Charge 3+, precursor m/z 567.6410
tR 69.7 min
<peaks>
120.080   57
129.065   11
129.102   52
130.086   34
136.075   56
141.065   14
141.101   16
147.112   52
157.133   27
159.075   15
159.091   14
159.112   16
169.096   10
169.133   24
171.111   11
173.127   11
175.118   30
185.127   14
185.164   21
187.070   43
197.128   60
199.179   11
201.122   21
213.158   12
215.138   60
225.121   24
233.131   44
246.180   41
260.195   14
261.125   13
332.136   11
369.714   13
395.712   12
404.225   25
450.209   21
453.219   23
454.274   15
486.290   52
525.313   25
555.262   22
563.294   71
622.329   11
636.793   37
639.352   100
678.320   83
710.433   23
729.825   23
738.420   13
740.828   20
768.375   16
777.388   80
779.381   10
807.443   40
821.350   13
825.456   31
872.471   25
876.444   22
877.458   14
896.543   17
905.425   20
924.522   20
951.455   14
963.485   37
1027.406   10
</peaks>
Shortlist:
1. RVPTANVSVVDLTC(pam)R | high
Modifications: propionamide on C14
Formula: C71H125N23O23S
Calculated mass: 1699.9039 Da
Precursor error: -1.6 ppm
Explained intensity: 38%
Bonds covered: 10 of 14
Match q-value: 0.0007
Protein match: Glyceraldehyde-3-phosphate dehydrogenase (GAPDH, P04406)
Taxon: Homo sapiens
Assigned peaks: 120.080: b(2)-NH3²⁺; 175.118: y(1); 332.136: y(2)-NH3; 369.714: b(7)²⁺; 404.225: b(8)-H2O²⁺; 450.209: y(3); 454.274: b(4); 525.313: b(5); 563.294: y(4); 622.329: b(6)-NH3; 639.352: b(6); 678.320: y(5); 738.420: b(7); 777.388: y(6); 807.443: b(8)-H2O; 825.456: b(8); 924.522: b(9); 963.485: y(8)

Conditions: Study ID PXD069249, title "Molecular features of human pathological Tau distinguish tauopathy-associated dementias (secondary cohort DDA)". The biological material was derived from Homo sapiens. Conditions of this sample: material: brain tissue, Brodmann area 39; extract: sarkosyl-insoluble fraction; clinical group: corticobasal degeneration. enzyme=trypsin. Peptides were fragmented with HCD and the spectra were recorded on Q Exactive HF.